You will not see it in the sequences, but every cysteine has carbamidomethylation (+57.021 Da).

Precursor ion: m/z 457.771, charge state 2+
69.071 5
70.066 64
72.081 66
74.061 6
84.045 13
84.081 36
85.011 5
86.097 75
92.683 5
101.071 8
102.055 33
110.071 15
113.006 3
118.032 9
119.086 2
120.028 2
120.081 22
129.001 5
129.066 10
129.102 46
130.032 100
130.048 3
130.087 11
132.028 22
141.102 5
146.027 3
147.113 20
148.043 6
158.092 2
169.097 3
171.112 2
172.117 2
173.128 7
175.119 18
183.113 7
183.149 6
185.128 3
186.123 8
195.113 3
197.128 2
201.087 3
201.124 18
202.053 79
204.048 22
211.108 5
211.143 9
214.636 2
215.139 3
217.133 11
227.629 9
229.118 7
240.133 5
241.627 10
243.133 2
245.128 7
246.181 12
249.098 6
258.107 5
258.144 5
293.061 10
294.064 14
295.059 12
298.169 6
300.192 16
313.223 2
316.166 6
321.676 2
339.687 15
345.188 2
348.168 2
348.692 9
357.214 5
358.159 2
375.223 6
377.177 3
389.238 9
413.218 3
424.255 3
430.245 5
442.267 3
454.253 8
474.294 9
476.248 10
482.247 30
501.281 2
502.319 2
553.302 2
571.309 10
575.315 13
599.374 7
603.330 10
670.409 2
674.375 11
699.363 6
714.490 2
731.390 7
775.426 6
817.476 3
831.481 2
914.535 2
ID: PFAPLLEK (80%)
Precursor neutral mass: 913.527 Da
Explained peaks: 70.066 imm(P) | 84.045 imm(E-H2O) | 84.081 imm(K-NH3) | 86.097 imm(L/I) | 102.055 imm(E) | 120.081 imm(F) | 129.102 y1-H2O | 130.087 y1-NH3 | 147.113 y1 | 217.133 a2 | 245.128 b2 | 258.144 y2-H2O | 300.192 y5++ | 316.166 b3 | 389.238 y3 | 413.218 b4 | 502.319 y4 | 599.374 y5 | 670.409 y6 | 817.476 y7 | 914.535 p

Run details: The sample: method: data-dependent acquisition. Protease: trypsin. Peptides were fragmented with HCD.